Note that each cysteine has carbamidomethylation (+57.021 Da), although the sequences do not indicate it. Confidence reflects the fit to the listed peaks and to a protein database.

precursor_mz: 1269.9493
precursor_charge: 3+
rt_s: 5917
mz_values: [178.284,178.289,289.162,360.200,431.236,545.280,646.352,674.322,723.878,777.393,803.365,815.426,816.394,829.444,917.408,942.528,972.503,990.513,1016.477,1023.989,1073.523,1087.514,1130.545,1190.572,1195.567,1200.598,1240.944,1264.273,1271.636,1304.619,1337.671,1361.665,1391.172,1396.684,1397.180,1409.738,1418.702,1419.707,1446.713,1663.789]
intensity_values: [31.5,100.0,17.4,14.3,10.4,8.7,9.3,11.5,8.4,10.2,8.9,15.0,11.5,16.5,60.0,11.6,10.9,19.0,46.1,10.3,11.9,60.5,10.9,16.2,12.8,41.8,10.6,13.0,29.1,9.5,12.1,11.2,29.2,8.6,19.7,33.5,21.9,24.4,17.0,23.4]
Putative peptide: MLVSSDKLSNDPMNVIDWVNMFALAVNEENAAGGR
Probability: 0.90
Mods: none
Calculated monoisotopic mass: 3806.8066 Da
Precursor mass error: +5.1 ppm
Intensity explained: 55%
Species: Escherichia coli
Explained peaks:
289.162 → y3
360.200 → y4
545.280 → y6
674.322 → y7
803.365 → y8
917.408 → y9
1016.477 → y10
1087.514 → y11
1200.598 → y12
1271.636 → y13
1418.702 → y14
1663.789 → y16
431.236 → b4
1190.572 → b11
816.394 → b15++
1195.567 → b21++
1304.619 → b23++
1396.684 → b25++
1264.273 → precursor-NH3+++
1397.180 → b25++ isotope
1419.707 → y14 isotope

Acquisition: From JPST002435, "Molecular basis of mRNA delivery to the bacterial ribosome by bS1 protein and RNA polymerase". Taxonomy: Escherichia coli. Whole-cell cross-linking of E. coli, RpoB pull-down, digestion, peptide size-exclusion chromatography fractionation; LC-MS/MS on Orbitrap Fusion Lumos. Sample details: fraction: peptide SEC fraction 5. Digestion: trypsin. The measurements used Orbitrap Fusion Lumos as the mass spectrometer and HCD for fragmentation.